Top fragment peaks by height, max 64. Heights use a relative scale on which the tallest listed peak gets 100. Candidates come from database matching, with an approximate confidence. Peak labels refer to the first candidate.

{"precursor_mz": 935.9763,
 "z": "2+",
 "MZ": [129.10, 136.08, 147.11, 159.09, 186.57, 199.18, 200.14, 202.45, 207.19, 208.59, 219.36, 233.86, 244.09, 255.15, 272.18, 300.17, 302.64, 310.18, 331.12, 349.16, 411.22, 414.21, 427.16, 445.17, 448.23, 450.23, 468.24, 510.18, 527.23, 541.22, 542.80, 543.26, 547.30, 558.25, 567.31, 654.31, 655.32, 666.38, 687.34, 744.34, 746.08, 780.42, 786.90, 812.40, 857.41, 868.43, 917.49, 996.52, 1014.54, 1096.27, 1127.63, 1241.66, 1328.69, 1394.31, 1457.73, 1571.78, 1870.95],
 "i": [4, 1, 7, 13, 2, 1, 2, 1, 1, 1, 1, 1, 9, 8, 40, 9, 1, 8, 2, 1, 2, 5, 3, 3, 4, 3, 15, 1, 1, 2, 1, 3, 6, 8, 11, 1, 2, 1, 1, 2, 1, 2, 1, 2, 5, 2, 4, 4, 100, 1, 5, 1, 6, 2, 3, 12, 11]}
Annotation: [(147.11, "y1 +K"), (310.18, "y2 +Y"), (411.22, "y3 +T"), (468.24, "y4 +G"), (567.31, "y5 +V"), (666.38, "y6 +V"), (780.42, "y7 +N"), (917.49, "y8 +H"), (1014.54, "y9 +P"), (1127.63, "y10 +I"), (1241.66, "y11 +N"), (1328.69, "y12 +S"), (1457.73, "y13 +E"), (1571.78, "y14 +N"), (300.17, "b2 +WI"), (414.21, "b3 +N"), (543.26, "b4 +E"), (744.34, "b6 +SN"), (857.41, "b7 +I"), (129.10, "y1-H2O"), (450.23, "y4-H2O"), (996.52, "y9-H2O"), (272.18, "a2"), (1870.95, "prec"), (244.09, "internal NE"), (331.12, "internal NES"), (349.16, "internal PHN"), (445.17, "internal NESN"), (448.23, "internal PHNV"), (547.30, "internal PHNVV"), (136.08, "imm(Y)"), (159.09, "imm(W)")]
Call: WINESNIPHNVVGTYK
ID confidence: 99%
Modified residues: none | Formula: C85H127N23O25 | Share of listed intensity explained: 85% | Bond coverage: 14 of 15 | Organism: Nitrososphaera viennensis | Order taken from the database: W1-I2

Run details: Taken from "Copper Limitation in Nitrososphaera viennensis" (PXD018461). Source species: Nitrososphaera viennensis EN76. Cleaved with trypsin. Note that the instrument was Q Exactive Plus. These are deconvoluted peaks, so an ion of higher charge, the precursor included, can appear at its 1+ m/z.